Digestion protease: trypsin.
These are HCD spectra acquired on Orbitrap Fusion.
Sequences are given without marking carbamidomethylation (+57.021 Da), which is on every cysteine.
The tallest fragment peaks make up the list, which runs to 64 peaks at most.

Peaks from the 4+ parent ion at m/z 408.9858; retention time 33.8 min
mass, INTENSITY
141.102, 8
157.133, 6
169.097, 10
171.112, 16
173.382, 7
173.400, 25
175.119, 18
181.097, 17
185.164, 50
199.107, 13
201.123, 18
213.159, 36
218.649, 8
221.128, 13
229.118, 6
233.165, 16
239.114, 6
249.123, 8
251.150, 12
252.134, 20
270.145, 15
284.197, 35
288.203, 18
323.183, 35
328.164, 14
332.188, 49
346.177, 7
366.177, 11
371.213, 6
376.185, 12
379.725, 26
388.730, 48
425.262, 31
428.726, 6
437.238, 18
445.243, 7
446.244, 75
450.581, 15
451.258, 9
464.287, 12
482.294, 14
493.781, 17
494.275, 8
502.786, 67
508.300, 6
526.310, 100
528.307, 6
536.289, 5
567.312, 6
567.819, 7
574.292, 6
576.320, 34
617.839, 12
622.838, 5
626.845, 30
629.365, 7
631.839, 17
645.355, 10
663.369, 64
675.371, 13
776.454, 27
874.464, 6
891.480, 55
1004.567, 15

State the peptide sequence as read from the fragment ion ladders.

For the precursor at m/z 408.9858 in charge state 4+, the neutral mass is 1631.914 Da.

The y series goes from the C-terminus, and its starting value is water plus a proton (19.018):
y1 175.119: +156.101 = R
y2 288.203: +113.084 = L/I
y3 425.262: +137.059 = H
y4 526.310: +101.048 = T
y5 663.369: +137.059 = H
y6 776.454: +113.085 = L/I
y7 891.480: +115.026 = D
y8 1004.567: +113.087 = L/I
Subtracting the last y ion from MH+: 628.35 = an open gap

b series (read from the N-terminus; start 1.007, a proton):
b2 213.159: +212.152 = a gap consistent with L/I + V
b3 284.197: +71.038 = A
b5 482.294: +198.097 = a gap consistent with P + T
b6 629.365: +147.071 = F

Result: <212.152>A<198.097>FLDLHTHLR, incomplete where a mass is shown. Any L could be I.

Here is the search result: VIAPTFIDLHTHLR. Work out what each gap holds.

The gap of 212.152 is VI, calculated 212.152.
The gap of 198.097 is PT, calculated 198.100.
The peptide's calculated mass is 1631.915 Da.

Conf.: secure, 99%
What each peak is: internal AP-CO 141.102, internal AP 169.097, internal PT-CO 171.112, y1 175.119, internal PT-H2O 181.097, a2 185.164, internal PT 199.107, internal ID-CO 201.123, b2 213.159, internal TF-CO 221.128, internal ID 229.118, internal HT 239.114, internal TF 249.123, internal LH 251.150, internal APT-H2O 252.134, internal APT 270.145, b3 284.197, y2 288.203, y5-H2O²⁺ 323.183, internal PTF-H2O 328.164, y5²⁺ 332.188, internal PTF 346.177, internal DLH 366.177, internal FID 376.185, y6-H2O²⁺ 379.725, y6²⁺ 388.730, y3 425.262, y7-H2O²⁺ 437.238, y7²⁺ 446.244, y11³⁺ 450.581, b5-H2O 464.287, b5 482.294, y8-H2O²⁺ 493.781, y8-NH3²⁺ 494.275, y8²⁺ 502.786, y4-H2O 508.300, y4 526.310, y9-H2O²⁺ 567.312, y9-H2O²⁺ M+1 567.819, y9²⁺ 576.320, y10-H2O²⁺ 617.839, y10²⁺ 626.845, b6 629.365, y5-H2O 645.355, y5 663.369, y11²⁺ 675.371, y6 776.454, y7 891.480, y8 1004.567